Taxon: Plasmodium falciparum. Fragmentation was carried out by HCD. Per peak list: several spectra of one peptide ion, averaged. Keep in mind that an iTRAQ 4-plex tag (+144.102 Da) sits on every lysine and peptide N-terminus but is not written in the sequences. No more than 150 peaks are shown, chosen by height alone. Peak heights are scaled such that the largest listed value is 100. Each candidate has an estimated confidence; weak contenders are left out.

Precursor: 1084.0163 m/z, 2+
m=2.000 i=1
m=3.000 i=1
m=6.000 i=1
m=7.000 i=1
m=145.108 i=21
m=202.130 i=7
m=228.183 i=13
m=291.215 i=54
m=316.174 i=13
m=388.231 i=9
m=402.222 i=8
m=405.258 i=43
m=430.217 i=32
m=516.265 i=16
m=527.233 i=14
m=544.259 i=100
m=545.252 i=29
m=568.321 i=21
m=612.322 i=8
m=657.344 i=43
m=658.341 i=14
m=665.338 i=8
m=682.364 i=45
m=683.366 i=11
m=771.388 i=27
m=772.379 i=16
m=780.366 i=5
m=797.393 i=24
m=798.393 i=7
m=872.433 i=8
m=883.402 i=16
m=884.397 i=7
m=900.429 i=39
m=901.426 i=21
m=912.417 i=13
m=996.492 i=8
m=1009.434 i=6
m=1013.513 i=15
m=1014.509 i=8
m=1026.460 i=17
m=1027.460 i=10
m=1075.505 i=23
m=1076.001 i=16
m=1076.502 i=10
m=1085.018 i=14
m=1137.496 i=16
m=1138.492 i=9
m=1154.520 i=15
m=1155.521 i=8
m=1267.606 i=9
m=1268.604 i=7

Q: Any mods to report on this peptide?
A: None.

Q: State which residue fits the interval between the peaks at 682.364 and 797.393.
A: The residue matching the gap of 115.029 is aspartate (D), residue mass 115.027.

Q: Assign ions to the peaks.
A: {"145.108": "tag ion", "202.130": "b1", "291.215": "y1", "316.174": "b2", "388.231": "y2-NH3", "402.222": "a3", "405.258": "y2", "430.217": "b3", "516.265": "a4", "527.233": "b4-NH3", "544.259": "b4", "568.321": "y3", "657.344": "b5", "658.341": "b5 13C", "665.338": "y4-NH3", "682.364": "y4", "683.366": "y4 13C", "771.388": "b6", "772.379": "b6 13C", "780.366": "y5-NH3", "797.393": "y5", "798.393": "y5 13C", "872.433": "a7", "883.402": "b7-NH3", "884.397": "b7-NH3 13C", "900.429": "b7", "901.426": "b7 13C", "912.417": "y6", "996.492": "b8-NH3", "1009.434": "y7-NH3", "1013.513": "b8", "1014.509": "b8 13C", "1026.460": "y7", "1027.460": "y7 13C", "1075.505": "prec-NH3^2+", "1076.001": "prec-NH3^2+ 13C", "1076.502": "prec-NH3^2+ 13C2", "1137.496": "y8-NH3", "1138.492": "y8-NH3 13C", "1154.520": "y8", "1155.521": "y8 13C", "1267.606": "y9", "1268.604": "y9 13C"}

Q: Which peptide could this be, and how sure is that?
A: GNNNINEIQNDDNYNK
Match confidence: very strong, 99%

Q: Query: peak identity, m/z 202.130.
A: The ion b1 gives the peak at m/z 202.130; it corresponds to the first residue (G), charge 1+.

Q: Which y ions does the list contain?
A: y1, y2, y3, y4, y5, y6, y7, y8 and y9.

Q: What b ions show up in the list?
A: b1, b2, b3, b4, b5, b6, b7 and b8.